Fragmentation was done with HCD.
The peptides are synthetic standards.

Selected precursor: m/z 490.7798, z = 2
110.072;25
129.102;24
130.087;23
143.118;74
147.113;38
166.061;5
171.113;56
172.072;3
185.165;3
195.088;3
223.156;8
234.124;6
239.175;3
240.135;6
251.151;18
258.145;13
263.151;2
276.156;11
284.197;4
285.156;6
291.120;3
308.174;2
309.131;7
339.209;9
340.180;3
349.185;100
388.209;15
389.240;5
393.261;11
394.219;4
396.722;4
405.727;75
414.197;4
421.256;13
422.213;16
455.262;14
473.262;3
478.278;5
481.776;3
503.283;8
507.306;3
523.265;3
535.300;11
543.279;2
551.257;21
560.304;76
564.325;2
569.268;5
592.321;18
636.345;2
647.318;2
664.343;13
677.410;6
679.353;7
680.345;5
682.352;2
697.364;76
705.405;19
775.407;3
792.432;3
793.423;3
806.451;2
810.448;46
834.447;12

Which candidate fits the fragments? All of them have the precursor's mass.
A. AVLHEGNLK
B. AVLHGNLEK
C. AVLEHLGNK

AVLHGNLEK (B). Matches (b and y ions) = 11 for A, 17 for B and 9 for C.

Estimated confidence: confident
Interpreted peaks: 110.072: imm(H); 129.102: y1-H2O; 130.087: y1-NH3; 143.118: a2; 147.113: y1; 171.113: b2; 172.072: int GN; 195.088: int HG; 223.156: int LH-CO; 251.151: int LH; 258.145: y2-H2O; 276.156: y2; 284.197: b3; 285.156: int GNL; 308.174: int LHG; 309.131: int HGN; 340.180: y6-H2O²⁺; 349.185: y6²⁺; 389.240: y3; 393.261: a4; 396.722: y7-H2O²⁺; 405.727: y7²⁺; 414.197: int GNLE; 421.256: b4; 422.213: int LHGN; 455.262: y8²⁺; 478.278: b5; 481.776: parent-H2O²⁺; 503.283: y4; 543.279: y5-NH3; 560.304: y5; 564.325: a6; 592.321: b6; 677.410: a7; 679.353: y6-H2O; 697.364: y6; 705.405: b7; 792.432: y7-H2O; 793.423: y7-NH3; 806.451: a8; 810.448: y7; 834.447: b8